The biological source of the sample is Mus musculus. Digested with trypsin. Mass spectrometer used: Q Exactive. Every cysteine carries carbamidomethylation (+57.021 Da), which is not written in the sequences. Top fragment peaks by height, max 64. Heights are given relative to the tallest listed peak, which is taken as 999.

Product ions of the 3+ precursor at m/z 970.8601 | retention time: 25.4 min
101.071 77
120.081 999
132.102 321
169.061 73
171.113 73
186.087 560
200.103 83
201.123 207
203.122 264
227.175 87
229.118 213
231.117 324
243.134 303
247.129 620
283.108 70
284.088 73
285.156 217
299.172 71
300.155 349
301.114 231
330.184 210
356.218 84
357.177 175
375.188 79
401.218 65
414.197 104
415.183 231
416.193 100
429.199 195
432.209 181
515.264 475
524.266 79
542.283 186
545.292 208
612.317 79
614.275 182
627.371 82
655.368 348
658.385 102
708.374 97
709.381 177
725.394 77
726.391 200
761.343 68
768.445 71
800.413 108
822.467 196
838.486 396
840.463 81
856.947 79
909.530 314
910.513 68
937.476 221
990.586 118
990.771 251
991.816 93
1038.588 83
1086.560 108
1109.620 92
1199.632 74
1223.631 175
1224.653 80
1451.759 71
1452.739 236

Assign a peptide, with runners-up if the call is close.
MVVANPILAQADIDFLLGELELLGQDL (prob. 0.99)

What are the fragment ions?
101.071 imm(Q); 120.081 imm(F); 132.102 y1+; 171.113 int VA; 186.087 int AN; 200.103 int AQ; 203.122 a2+; 227.175 int IL; 229.118 y2-H2O+; 231.117 b2+; 243.134 int EL; 247.129 y2+; 285.156 int VAN; 299.172 int LGQ; 300.155 int ADI; 301.114 int GQD; 330.184 b3+; 356.218 int LEL; 357.177 y3-H2O+; 375.188 y3+; 401.218 b4+; 414.197 y4-H2O+; 415.183 y4-NH3+; 429.199 int GELE; 432.209 y4+; 515.264 b5+; 545.292 y5+; 612.317 b6+; 658.385 y6+; 708.374 b7-NH3+; 725.394 b7+; 838.486 b8+; 909.530 b9+; 1086.560 y10+; 1223.631 b12+; 1451.759 b14+

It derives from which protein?
Cysteine sulfinic acid decarboxylase (Csad, Q9DBE0), residues 467 to 493.